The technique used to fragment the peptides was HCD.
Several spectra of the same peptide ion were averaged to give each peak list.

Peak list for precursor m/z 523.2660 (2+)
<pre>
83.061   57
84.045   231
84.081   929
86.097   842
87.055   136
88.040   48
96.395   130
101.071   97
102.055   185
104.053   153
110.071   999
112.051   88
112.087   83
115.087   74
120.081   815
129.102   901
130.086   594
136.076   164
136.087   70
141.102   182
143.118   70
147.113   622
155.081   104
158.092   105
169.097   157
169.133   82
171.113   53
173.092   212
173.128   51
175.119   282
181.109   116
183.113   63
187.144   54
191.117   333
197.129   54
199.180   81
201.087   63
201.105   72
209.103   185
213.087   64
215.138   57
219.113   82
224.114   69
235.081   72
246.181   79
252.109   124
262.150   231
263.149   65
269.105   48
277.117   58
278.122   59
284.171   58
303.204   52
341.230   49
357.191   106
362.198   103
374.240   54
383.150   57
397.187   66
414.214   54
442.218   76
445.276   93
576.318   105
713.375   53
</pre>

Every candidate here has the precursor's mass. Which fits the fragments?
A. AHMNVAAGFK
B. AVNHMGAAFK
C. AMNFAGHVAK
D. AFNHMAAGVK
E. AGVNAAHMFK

Select D (AFNHMAAGVK).

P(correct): 99%
Fragment ions:
147.113	y1
246.181	y2
303.204	y3
374.240	y4
445.276	y5
576.318	y6
713.375	y7
357.191	y7++
414.214	y8++
219.113	b2
129.102	y1-H2O
130.086	y1-NH3
201.105	b2-H2O
191.117	a2
383.150	int NHM
84.081	Imm-K-NH3
87.055	Imm-N
104.053	Imm-M
110.071	Imm-H
120.081	Imm-F